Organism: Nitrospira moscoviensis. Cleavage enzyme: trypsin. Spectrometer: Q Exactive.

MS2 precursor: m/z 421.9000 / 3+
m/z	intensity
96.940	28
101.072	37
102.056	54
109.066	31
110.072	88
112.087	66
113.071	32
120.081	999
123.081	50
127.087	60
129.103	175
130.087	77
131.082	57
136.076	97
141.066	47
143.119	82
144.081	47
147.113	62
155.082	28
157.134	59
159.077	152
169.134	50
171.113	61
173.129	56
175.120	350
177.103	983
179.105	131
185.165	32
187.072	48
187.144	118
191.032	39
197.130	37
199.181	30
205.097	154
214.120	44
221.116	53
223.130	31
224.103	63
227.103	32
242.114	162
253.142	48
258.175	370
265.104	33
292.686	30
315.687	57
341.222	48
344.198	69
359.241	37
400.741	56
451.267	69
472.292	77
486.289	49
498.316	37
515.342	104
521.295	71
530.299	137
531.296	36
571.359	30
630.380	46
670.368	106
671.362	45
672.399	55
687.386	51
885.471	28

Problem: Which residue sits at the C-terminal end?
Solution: Arginine (R)

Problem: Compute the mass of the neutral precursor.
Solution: Result 1262.678 Da; calc: (m/z − 1.00728) × 3.

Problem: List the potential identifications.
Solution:
1. GFGTTIGN[+0.9840]ALRR	firm

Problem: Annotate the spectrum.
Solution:
| m/z | ion |
|---|---|
| 120.081 | immonium F |
| 177.103 | a2 |
| 258.175 | y4²⁺ |
| 175.120 | y1 |
| 205.097 | b2 |
| 159.077 | int GT |
| 530.299 | y10²⁺ |
| 670.368 | y6-NH3 |
| 515.342 | y4 |
| 143.119 | int IG-CO |
| 521.295 | y10-H2O²⁺ |
| 344.198 | y6²⁺ |
| 451.267 | y8²⁺ |
| 112.087 | immonium R-NH3 |
| 171.113 | int IG |
| 315.687 | y5²⁺ |
| 131.082 | int GT-CO |
| 400.741 | y7²⁺ |
| 687.386 | y6 |
| 187.072 | int N[+0.9840]A |
| 141.066 | int GT-H2O |
| 498.316 | y4-NH3 |

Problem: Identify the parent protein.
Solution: DNA-directed RNA polymerase subunit alpha (rpoA, A0A0K2G9L2), residues 36 to 47.

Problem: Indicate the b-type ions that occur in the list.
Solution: b2.